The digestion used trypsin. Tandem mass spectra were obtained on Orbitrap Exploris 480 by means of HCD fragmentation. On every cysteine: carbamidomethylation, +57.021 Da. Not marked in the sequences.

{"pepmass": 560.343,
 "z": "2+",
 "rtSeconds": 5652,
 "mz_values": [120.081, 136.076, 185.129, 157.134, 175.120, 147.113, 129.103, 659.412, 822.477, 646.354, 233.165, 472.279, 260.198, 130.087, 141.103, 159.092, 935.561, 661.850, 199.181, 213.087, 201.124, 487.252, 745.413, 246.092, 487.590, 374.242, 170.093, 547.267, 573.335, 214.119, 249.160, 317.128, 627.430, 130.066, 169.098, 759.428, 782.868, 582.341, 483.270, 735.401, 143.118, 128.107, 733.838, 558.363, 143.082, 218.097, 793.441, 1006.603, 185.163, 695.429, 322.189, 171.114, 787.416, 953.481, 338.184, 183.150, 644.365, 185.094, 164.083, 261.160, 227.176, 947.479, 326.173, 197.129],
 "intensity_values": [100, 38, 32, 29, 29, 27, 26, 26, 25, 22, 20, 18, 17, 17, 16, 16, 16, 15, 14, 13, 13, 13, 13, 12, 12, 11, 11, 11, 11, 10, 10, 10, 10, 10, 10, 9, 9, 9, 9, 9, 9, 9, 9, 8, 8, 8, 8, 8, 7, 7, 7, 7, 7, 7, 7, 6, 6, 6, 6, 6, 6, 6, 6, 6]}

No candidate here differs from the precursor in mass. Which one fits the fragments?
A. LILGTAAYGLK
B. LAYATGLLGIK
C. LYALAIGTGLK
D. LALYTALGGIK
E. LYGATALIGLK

D
In terms of matched b and y ions, the counts are 4 for A, 5 for B, 4 for C, 9 for D and 3 for E.

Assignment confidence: confident
Explained peaks: 129.103 -> y1-H2O, 130.087 -> y1-NH3, 136.076 -> imm. Y, 147.113 -> y1, 157.134 -> a2, 185.129 -> b2, 260.198 -> y2, 374.242 -> y4, 558.363 -> y6, 659.412 -> y7, 822.477 -> y8, 935.561 -> y9, 1006.603 -> y10